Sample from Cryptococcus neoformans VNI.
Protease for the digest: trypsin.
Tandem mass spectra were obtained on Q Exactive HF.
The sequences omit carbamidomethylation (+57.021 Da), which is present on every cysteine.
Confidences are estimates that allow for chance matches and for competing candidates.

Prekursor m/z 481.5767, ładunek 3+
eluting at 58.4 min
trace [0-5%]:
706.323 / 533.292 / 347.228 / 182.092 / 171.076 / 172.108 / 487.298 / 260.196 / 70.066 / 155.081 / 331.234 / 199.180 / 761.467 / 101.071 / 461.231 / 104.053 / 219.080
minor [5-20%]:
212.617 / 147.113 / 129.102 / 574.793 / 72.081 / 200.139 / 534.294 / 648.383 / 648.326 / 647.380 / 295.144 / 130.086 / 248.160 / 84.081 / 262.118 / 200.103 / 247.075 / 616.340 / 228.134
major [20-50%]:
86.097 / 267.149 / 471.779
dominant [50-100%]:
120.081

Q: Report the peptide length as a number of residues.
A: 12 residues long.

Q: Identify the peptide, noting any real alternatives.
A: FFNLSKEDDVTK [near certain]

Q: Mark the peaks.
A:
y1 +K 147.113
y2 +T 248.160
y3 +V 347.228
y6 +EDD 706.323
y8^2+ +SK 461.231
y10^2+ +NL 574.793
y11^2+ +F 648.326
b2 +FF 295.144
y1-H2O 129.102
y1-NH3 130.086
a2 267.149
int NL-CO 200.139
int NL 228.134
int FN 262.118
V immonium 72.081
K-NH3 immonium 84.081
L/I immonium 86.097
F immonium 120.081

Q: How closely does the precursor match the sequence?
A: From the calculated m/z, 481.5769, an error of -0.4 ppm follows.